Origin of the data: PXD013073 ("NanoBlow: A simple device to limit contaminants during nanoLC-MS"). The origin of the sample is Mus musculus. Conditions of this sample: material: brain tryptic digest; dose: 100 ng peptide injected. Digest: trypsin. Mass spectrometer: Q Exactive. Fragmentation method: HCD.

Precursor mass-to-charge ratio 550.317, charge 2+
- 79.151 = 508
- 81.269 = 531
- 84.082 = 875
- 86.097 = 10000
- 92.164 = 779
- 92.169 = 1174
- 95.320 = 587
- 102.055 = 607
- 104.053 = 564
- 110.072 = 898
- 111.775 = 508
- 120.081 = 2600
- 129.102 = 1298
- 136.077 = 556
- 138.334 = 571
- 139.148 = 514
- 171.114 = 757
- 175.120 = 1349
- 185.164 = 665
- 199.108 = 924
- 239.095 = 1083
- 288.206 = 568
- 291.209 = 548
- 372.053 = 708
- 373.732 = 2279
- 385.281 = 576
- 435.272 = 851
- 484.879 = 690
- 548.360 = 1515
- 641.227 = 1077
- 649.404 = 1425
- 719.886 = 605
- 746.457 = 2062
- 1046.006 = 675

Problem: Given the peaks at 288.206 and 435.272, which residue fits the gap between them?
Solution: The two peaks differ by 147.066; this matches phenylalanine (F), residue mass 147.068.

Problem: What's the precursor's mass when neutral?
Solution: 1098.619 Da; that is (m/z − 1.00728) times 2.

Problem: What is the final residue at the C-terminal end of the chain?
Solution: Arginine, symbol R.

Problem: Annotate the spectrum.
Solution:
175.120  y(1) +R
288.206  y(2) +L
435.272  y(3) +F
548.360  y(4) +L
649.404  y(5) +T
746.457  y(6) +P
373.732  y(6)++
171.114  internal-PT-CO
199.108  internal-PT
86.097  imm L/I
102.055  imm E
120.081  imm F

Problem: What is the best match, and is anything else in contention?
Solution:
  [Gln->pyro-Glu]-QELPTLFLR 99%